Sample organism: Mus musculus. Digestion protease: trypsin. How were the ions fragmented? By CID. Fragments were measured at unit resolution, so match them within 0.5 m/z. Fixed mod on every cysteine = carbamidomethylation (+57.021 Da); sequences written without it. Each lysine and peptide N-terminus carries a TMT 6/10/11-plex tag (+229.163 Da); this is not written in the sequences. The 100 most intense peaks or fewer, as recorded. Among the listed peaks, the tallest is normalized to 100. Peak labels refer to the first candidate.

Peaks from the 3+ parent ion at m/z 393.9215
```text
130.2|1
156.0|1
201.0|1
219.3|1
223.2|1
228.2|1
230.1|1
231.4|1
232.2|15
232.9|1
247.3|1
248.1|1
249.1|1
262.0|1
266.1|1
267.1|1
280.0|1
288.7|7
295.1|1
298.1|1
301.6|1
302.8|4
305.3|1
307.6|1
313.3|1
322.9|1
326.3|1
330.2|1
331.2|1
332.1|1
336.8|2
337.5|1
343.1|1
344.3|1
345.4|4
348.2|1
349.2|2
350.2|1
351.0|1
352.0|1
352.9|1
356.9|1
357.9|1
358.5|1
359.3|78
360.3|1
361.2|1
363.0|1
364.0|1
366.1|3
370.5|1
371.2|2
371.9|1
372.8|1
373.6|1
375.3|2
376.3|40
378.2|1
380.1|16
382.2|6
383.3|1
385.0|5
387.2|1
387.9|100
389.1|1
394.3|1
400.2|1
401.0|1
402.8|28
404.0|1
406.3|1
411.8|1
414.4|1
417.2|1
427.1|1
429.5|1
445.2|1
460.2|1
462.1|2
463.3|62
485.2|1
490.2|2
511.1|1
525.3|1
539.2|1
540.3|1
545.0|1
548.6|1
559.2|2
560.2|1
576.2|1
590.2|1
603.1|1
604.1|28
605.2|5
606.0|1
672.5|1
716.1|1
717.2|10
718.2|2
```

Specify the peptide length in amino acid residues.
Length: 7 residues.

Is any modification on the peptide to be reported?
Negative.

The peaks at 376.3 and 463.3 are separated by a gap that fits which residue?
A residue mass of 87.0, that of serine (S), matches the observed gap of 87.0.

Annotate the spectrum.
376.3 = y1; 463.3 = y2; 232.2 = y2^2; 717.2 = b5; 359.3 = b5^2; 559.2 = y4-H2O; 402.8 = b6^2 or y6^2; 387.9 = parent-H2O^3; 560.2 = y4-H2O isotope; 718.2 = b5 isotope

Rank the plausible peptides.
FLLGGSK (0.90)